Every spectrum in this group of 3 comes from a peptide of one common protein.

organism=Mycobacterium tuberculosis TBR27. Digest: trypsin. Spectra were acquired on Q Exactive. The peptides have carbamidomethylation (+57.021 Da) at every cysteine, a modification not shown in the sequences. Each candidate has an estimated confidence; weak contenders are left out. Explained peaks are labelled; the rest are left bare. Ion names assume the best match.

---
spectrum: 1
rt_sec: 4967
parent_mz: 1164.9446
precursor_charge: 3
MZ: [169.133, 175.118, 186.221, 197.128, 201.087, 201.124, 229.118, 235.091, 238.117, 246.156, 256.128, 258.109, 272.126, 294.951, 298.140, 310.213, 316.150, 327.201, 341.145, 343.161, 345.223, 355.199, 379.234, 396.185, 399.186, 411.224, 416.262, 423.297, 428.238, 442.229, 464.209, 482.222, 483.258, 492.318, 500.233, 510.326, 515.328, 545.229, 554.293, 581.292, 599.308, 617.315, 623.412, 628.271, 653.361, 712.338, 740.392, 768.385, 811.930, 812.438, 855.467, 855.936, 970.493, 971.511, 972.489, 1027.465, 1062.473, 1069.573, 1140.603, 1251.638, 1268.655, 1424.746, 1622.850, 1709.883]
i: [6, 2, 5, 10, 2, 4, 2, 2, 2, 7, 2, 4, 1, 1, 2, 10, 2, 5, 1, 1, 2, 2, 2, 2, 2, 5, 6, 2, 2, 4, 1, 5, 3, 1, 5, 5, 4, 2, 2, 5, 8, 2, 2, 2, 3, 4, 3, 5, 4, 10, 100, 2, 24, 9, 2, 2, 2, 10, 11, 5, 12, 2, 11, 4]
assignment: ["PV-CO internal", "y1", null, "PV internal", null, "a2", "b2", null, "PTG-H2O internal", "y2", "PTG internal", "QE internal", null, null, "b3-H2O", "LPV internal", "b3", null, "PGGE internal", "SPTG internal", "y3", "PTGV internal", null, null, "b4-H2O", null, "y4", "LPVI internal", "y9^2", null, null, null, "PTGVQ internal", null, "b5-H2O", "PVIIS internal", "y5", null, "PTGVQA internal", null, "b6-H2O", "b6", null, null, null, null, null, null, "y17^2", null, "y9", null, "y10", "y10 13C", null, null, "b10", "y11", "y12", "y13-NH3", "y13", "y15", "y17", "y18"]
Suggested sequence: DLSTTVMGQEVSLPVIISPTGVQAVDPGGEVAVAR
Confidence: near certain

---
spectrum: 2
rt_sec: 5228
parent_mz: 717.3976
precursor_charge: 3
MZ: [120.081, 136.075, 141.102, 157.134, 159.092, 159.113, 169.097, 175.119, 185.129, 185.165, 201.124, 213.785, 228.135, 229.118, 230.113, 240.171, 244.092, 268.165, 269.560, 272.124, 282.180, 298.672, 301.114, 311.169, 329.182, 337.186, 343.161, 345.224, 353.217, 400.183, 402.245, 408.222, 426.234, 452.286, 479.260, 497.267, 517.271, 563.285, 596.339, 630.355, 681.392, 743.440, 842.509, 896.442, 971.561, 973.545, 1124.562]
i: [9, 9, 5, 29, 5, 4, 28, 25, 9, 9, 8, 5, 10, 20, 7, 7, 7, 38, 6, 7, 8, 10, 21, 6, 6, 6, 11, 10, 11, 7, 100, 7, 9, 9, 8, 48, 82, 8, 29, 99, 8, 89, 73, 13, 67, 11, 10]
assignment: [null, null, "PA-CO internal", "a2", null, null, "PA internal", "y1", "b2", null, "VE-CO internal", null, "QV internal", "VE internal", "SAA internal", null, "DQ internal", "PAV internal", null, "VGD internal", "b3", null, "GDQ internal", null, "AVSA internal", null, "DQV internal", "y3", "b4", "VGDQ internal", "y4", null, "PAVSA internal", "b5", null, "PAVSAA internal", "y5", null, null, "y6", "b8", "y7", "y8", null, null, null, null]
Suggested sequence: ALPAVSAAVGDQVEVLLDGGIR
Confidence: near certain

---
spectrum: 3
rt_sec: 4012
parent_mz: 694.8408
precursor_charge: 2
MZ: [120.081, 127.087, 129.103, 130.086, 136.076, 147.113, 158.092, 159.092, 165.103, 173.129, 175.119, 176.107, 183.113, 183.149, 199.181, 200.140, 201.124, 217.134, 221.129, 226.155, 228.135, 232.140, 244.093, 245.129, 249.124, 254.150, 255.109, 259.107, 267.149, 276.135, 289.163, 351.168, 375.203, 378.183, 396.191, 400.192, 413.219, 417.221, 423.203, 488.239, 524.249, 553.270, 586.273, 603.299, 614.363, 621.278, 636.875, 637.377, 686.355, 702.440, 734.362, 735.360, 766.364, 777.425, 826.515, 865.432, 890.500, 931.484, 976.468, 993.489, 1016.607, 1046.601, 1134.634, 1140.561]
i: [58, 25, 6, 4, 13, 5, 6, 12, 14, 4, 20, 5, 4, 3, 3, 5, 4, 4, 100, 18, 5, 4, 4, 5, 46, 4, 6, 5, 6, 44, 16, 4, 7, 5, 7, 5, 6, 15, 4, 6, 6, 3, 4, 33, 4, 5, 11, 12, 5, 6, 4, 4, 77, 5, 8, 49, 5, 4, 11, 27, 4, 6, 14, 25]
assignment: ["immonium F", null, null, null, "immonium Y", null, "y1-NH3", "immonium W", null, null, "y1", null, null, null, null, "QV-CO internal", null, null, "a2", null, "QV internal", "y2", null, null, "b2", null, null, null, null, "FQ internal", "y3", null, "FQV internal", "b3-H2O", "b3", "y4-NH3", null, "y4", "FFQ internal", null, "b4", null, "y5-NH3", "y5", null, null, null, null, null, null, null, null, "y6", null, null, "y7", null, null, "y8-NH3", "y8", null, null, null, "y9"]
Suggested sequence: TFFQVYWQGGR
Confidence: near certain

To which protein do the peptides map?
Pre-mycofactocin synthase (mftD, P9WND7).

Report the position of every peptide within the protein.
DLSTTVMGQEVSLPVIISPTGVQAVDPGGEVAVAR (62-96), TFFQVYWQGGR (125-135), ALPAVSAAVGDQVEVLLDGGIR (292-313).

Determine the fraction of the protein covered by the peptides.
17% of the sequence (68 out of 396 residues).